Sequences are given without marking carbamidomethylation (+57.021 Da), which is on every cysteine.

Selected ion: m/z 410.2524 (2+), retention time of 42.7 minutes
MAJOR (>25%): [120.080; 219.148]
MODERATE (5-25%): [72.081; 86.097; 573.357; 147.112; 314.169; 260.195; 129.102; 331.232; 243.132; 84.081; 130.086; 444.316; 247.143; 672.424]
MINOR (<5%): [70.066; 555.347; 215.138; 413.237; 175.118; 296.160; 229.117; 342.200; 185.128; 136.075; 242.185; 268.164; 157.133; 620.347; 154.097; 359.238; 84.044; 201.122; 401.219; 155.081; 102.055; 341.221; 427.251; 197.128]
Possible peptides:
1. FVELALK (confident)
Elemental formula: C40H66N8O10 | Precursor error: +0.1 ppm | Intensity explained: 93% | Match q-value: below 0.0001 | Protein: Aspartate aminotransferase (PTTT1_LOCUS37466, A0A8J9X9Q8) | Position in protein: 6-12
Peak annotations: 72.08 (imm V); 84.04 (imm E-H2O); 84.08 (imm K-NH3); 86.10 (imm L/I); 102.06 (imm E); 120.08 (imm F); 129.10 (y(1)-H2O); 130.09 (y(1)-NH3); 147.11 (y(1)); 157.13 (LA-CO internal); 185.13 (LA internal); 201.12 (VE-CO internal); 215.14 (EL-CO internal); 219.15 (a(2)); 229.12 (VE internal); 242.19 (y(2)-H2O); 243.13 (EL internal); 247.14 (b(2)); 260.20 (y(2)); 296.16 (ELA-H2O internal); 314.17 (ELA internal); 331.23 (y(3)); 342.20 (VEL internal); 413.24 (VELA internal); 427.25 (ELAL internal); 444.32 (y(4)); 555.35 (y(5)-H2O); 573.36 (y(5)); 672.42 (y(6))

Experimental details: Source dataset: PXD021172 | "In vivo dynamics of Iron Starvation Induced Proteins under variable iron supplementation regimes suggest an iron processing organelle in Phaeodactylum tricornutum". Sample source (organism): Phaeodactylum tricornutum. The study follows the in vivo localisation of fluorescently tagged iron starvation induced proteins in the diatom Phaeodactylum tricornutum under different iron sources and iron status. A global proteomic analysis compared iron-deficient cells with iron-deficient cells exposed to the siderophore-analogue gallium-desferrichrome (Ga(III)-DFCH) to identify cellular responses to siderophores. Conditions of this sample: material: cells. Enzymatic digestion was performed using trypsin. Spectra were acquired on Q Exactive Plus.